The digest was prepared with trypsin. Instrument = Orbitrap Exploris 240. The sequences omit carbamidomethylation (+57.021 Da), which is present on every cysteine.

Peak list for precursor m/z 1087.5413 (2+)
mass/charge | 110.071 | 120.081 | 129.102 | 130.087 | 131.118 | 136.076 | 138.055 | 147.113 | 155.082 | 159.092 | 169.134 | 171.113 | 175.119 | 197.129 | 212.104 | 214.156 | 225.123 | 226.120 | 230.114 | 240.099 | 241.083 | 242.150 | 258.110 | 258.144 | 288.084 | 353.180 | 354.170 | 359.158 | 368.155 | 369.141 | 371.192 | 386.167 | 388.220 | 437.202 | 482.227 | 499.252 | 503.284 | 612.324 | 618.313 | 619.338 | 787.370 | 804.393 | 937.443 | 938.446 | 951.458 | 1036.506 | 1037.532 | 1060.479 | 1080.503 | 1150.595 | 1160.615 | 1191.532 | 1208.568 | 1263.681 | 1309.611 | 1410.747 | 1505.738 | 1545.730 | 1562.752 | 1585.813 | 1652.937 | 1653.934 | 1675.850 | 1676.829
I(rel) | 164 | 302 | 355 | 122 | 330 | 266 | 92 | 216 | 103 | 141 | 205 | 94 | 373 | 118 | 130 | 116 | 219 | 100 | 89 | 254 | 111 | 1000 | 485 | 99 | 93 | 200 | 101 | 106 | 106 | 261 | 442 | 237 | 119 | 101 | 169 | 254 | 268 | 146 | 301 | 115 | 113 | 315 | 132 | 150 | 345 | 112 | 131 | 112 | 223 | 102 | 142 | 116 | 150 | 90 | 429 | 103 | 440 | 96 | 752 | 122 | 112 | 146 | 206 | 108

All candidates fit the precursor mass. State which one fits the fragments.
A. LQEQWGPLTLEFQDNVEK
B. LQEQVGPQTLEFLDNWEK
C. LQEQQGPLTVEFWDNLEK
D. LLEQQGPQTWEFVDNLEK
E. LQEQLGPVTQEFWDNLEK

Option E, LQEQLGPVTQEFWDNLEK.

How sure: 99%
Matched peaks: 120.081: F immonium, 129.102: y1-H2O+, 130.087: y1-NH3+, 147.113: y1+, 155.082: internal-GP, 159.092: W immonium, 169.134: internal-PV-CO, 171.113: internal-LG, 197.129: internal-PV, 212.104: internal-TQ-H2O, 214.156: a2+, 225.123: b2-NH3+, 230.114: internal-TQ, 240.099: internal-QE-H2O, 242.150: b2+, 258.110: internal-QE, 258.144: y2-H2O+, 353.180: b3-H2O+, 354.170: b3-NH3+, 359.158: internal-TQE, 368.155: internal-QEQ-H2O, 371.192: b3+, 386.167: internal-QEQ, 482.227: b4-NH3+, 499.252: b4+, 503.284: y4+, 618.313: y5+, 787.370: y6-NH3+, 804.393: y6+, 951.458: y7+, 1080.503: y8+, 1191.532: y9-NH3+, 1208.568: y9+, 1309.611: y10+, 1505.738: y12+, 1545.730: y13-NH3+, 1562.752: y13+, 1675.850: y14+